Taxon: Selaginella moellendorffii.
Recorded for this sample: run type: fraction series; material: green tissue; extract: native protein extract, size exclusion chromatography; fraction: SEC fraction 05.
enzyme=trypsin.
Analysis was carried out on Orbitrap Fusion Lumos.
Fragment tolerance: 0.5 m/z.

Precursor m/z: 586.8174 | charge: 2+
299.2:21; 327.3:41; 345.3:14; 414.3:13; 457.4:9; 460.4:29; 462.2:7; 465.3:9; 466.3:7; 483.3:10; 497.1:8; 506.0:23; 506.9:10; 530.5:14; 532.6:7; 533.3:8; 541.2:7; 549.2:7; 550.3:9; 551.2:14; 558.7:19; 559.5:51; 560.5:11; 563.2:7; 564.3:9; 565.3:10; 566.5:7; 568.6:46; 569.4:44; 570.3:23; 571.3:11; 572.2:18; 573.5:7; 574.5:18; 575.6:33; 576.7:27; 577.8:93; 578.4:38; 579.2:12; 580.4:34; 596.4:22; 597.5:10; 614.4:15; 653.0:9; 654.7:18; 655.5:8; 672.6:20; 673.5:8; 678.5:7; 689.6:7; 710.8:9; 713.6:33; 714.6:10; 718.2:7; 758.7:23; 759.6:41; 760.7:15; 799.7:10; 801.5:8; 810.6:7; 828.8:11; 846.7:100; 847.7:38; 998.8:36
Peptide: [Acetyl]-ANVSSIVDGLR
Reliability: confident
Elemental formula: C49H85N15O18
Monoisotopic mass: 1171.6197 Da
Explained intensity: 49%
Cleavages seen: 8 of 10
Precursor neutral mass: 1171.620 Da
Stretches of unproven order: N2-V3, G9-L10
Fragment matches: b3 at 327.3, y3 at 345.3, b4 at 414.3, y4 at 460.4, b5-H2O at 483.3, y10++ at 530.5, y5 at 559.5, y5 13C at 560.5, parent-H2O++ at 577.8, b6-H2O at 596.4, b6 at 614.4, y6 at 672.6, y6 13C at 673.5, b7 at 713.6, b7 13C at 714.6, y7 at 759.6, y7 13C at 760.7, b8-H2O at 810.6, y8 at 846.7, y8 13C at 847.7, b10 at 998.8